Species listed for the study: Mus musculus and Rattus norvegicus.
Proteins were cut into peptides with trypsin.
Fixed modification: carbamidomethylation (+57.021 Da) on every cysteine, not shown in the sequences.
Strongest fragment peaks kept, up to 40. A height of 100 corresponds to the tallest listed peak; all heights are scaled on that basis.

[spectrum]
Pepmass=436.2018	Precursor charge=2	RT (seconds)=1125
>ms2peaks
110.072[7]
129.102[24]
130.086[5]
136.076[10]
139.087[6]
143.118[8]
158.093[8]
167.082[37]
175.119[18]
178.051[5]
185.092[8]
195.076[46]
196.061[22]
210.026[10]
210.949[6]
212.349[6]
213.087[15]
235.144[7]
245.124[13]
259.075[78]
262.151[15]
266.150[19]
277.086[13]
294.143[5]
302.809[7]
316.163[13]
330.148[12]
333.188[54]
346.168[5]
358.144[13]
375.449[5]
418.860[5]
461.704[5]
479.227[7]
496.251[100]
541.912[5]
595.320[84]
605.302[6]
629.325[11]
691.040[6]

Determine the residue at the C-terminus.
Arginine [R].

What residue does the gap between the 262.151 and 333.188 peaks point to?
The two peaks differ by 71.037; this matches alanine (A), residue mass 71.037.

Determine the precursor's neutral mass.
A neutral mass of 870.389 Da follows from (m/z − 1.00728) × 2.

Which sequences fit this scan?
- EM[+15.9949]VYASR [0.99]

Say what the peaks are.
imm Y = 136.076; y1-NH3 = 158.093; y1 = 175.119; b2-CH4SO = 213.087; y2-NH3 = 245.124; b2-H2O = 259.075; y2 = 262.151; b2 = 277.086; y3-NH3 = 316.163; y3 = 333.188; b3-H2O = 358.144; y4-NH3 = 479.227; y4 = 496.251; y5 = 595.320